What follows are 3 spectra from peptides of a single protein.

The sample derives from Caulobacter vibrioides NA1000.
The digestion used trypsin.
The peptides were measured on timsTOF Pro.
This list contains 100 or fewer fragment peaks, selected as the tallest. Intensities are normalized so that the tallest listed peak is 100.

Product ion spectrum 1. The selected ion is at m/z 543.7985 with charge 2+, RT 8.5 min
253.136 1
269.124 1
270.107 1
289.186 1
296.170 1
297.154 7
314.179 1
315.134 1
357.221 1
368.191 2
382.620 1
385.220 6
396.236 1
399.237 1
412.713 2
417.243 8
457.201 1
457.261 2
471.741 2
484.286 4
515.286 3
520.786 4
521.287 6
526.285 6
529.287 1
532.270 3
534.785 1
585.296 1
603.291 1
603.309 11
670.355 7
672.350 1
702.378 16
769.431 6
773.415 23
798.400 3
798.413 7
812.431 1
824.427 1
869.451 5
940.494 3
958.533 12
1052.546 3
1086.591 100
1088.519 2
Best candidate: GAK(+57.02)AVADQAAK
Certainty: good, 90%
Fragment assignments:
y_3 289.19
b_3-H2O 296.17
b_3-NH3 297.15
b_3 314.18
b_4-NH3 368.19
b_4 385.22
y_4-H2O 399.24
y_4 417.24
b_5 484.29
y_10²⁺ 515.29
y_5 532.27
prec-H2O²⁺ 534.79
y_6-H2O 585.30
y_6 603.31
b_7 670.36
y_7 702.38
y_8 773.42
b_8 798.41
b_9 869.45
b_10 940.49
y_9 958.53
prec 1086.59

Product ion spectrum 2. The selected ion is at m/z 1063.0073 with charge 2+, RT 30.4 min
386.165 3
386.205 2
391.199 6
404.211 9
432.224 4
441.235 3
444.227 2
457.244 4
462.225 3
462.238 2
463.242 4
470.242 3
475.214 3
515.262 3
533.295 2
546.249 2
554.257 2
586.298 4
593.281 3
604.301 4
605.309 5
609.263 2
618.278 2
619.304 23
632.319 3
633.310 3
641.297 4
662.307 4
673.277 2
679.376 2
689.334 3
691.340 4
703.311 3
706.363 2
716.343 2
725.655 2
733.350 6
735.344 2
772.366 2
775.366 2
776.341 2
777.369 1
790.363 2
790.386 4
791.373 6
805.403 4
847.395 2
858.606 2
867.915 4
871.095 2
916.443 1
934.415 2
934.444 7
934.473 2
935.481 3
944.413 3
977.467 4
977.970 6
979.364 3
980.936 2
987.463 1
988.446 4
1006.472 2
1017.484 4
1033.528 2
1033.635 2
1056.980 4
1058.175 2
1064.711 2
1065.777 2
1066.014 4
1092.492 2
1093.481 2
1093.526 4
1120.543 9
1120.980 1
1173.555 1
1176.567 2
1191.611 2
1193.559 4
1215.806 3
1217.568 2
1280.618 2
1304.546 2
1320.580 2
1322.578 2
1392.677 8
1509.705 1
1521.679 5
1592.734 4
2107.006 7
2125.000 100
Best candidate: TAFAAAAEGGSASVESVSGADAAK
Certainty: firm, 99%
Fragment assignments:
y_4-H2O 386.21
b_4 391.20
y_4 404.21
b_5-H2O 444.23
y_5-H2O 457.24
b_5 462.24
b_6-H2O 515.26
b_7-H2O 586.30
b_7 604.30
y_7 619.30
b_8 733.35
b_9-H2O 772.37
b_9 790.36
y_9 805.40
b_10 847.40
y_20²⁺ 867.92
y_10-H2O 916.44
b_11 934.42
y_10 934.44
b_12-H2O 987.46
y_11 1033.53
b_13 1092.49
y_12 1120.54
b_14-H2O 1173.56
b_15 1320.58
y_16 1392.68
y_17 1521.68
y_18 1592.73
prec 2125.00

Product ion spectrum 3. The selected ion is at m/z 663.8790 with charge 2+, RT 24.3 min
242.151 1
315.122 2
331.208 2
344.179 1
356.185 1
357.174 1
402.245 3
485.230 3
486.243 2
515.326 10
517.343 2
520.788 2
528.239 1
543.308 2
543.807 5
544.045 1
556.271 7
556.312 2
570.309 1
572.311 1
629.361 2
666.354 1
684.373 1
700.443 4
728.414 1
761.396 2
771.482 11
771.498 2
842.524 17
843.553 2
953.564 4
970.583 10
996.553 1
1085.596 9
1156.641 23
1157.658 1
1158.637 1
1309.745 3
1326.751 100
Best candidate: AVADQAAK(+57.02)IAGVR
Certainty: good, 90%
Fragment assignments:
b_3 242.15
y_3 331.21
b_4 357.17
y_4 402.25
b_5 485.23
y_5 515.33
y_10²⁺ 543.31
b_6 556.27
y_11-NH3²⁺ 570.31
y_6 700.44
y_7 771.48
y_8 842.52
y_9-NH3 953.56
y_9 970.58
b_10 996.55
y_10 1085.60
y_11 1156.64
prec 1326.75

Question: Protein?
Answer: Electron transfer flavoprotein subunit alpha (CCNA_00763, A0A0H3C7R1).

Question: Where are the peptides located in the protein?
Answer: GAKAVADQAAK (40-50), AVADQAAKIAGVR (43-55), TAFAAAAEGGSASVESVSGADAAK (150-173).

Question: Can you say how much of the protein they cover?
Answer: Coverage by residue: 40 of 313 (13%).